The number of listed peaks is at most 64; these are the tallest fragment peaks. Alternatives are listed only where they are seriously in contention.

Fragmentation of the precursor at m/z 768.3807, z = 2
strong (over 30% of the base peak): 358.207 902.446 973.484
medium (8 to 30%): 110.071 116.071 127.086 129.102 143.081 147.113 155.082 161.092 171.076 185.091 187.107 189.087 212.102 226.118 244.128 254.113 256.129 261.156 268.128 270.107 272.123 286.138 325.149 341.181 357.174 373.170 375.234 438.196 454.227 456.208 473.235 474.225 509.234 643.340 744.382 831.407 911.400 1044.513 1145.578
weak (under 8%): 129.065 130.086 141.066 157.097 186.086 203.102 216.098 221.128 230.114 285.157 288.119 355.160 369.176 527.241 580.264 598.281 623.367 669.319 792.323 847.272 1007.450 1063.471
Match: STTTTAAASTGIDPNK
Chance of being right: 99%
Modifications: none
Precursor mass error: -0.4 ppm
Precursor neutral mass: 1534.747 Da
Specificity: one end was not made by the enzyme
Order taken from the database: S1-T2, G11-I12
Peak annotations: [(358.207, "y3"), (973.484, "y10"), (902.446, "y9"), (185.091, "internal TT-H2O"), (171.076, "b2-H2O"), (212.102, "internal PN"), (1044.513, "y11"), (129.102, "y1-H2O"), (272.123, "b3-H2O"), (189.087, "b2"), (831.407, "y8"), (473.235, "y4"), (261.156, "y2"), (244.128, "y2-NH3"), (1145.578, "y12"), (373.170, "b4-H2O"), (474.225, "b5-H2O"), (744.382, "y7"), (143.081, "internal AA"), (286.138, "internal GID"), (161.092, "a2"), (456.208, "y4-NH3"), (643.340, "y6"), (147.113, "y1"), (341.181, "y3-NH3"), (203.102, "internal TT"), (130.086, "y1-NH3"), (230.114, "internal AAS")]

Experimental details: Digestion enzyme: trypsin. Spectra were acquired on Q Exactive. Fragments with a clear isotope pattern were recalculated as singly charged ions.